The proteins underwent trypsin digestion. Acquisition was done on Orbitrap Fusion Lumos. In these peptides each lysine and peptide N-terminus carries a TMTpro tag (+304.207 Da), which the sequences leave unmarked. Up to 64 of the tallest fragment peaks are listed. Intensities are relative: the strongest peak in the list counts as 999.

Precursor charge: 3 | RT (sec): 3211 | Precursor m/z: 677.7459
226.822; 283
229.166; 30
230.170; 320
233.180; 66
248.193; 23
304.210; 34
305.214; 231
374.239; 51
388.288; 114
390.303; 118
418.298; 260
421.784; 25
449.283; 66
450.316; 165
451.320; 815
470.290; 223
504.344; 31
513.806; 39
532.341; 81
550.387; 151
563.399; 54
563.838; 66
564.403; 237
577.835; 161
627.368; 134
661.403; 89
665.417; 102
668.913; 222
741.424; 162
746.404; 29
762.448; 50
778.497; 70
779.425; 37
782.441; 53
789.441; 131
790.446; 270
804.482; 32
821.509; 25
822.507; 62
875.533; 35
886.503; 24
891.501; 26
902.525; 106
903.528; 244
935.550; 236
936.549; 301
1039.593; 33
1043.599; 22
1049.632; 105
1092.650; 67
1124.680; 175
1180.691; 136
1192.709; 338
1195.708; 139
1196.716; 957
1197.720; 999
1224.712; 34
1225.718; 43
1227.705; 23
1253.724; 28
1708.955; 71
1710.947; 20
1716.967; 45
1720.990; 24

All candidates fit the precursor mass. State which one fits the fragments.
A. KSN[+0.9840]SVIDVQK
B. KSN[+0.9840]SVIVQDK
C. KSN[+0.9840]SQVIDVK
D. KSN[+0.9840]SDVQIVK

Option: C; peptide: KSN[+0.9840]SQVIDVK. How many b and y ions match? 4 for A, 4 for B, 11 for C and 6 for D.

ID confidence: near certain
Fragment assignments: 305.214 [tag ion], 451.320 [y1], 470.290 [b3(2+)], 513.806 [b4(2+)], 550.387 [y2], 577.835 [b5(2+)], 627.368 [b6(2+)], 665.417 [y3], 741.424 [b8(2+)], 778.497 [y4], 782.441 [b9-NH3(2+)], 1092.650 [y7], 1253.724 [b6]